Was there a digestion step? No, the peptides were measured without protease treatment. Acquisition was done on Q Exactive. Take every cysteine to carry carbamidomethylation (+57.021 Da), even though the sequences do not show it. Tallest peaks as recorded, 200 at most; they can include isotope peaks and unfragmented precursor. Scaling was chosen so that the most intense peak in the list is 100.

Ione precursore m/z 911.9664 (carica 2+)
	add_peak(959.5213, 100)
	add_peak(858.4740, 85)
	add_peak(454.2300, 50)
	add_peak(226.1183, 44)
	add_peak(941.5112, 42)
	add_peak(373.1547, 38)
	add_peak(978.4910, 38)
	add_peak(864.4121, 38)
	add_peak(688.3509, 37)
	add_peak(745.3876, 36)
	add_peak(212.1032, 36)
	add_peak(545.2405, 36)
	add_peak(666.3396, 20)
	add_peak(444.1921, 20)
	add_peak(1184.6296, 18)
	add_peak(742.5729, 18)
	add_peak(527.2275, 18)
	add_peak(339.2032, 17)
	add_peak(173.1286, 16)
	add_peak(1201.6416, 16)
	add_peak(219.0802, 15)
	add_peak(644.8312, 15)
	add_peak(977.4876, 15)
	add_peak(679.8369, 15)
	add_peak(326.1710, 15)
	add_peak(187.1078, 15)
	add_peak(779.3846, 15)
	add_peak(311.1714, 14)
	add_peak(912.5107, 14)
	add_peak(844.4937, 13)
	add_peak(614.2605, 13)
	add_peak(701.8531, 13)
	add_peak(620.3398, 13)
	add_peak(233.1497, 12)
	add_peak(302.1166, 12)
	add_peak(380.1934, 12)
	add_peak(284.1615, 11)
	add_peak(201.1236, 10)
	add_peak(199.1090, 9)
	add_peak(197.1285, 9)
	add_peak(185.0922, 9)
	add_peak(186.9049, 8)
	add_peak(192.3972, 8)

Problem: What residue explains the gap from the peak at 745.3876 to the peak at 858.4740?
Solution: They sit 113.0864 apart, and that matches leucine or isoleucine (L/I) (residue mass 113.0841).

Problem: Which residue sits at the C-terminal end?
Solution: Threonine, symbol T.

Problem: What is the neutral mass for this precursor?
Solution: Applying (m/z − 1.00728) × 2 yields 1821.918 Da.

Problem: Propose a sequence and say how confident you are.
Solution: DPIQKYLTPQM[+15.9949]ATSIT
Confidence: firm, 99%
Lower-ranked matches: -

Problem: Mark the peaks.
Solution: 959.5213 (b8) | 858.4740 (b7) | 454.2300 (b4) | 226.1183 (internal PQ) | 941.5112 (b8-H2O) | 373.1547 (internal PQM[+15.9949]) | 864.4121 (y8) | 745.3876 (b6) | 545.2405 (internal PQM[+15.9949]AT) | 666.3396 (b11^2) | 444.1921 (internal PQM[+15.9949]A) | 1184.6296 (b10) | 339.2032 (internal PIQ) | 173.1286 (internal SI-CO) | 219.0802 (internal M[+15.9949]A) | 326.1710 (b3) | 701.8531 (b12^2) | 233.1497 (y2) | 201.1236 (internal SI) | 199.1090 (internal TP) | 185.0922 (a2)

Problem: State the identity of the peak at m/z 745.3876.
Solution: m/z 745.3876, ion b6, the first 6 residues (DPIQKY), charge 1+.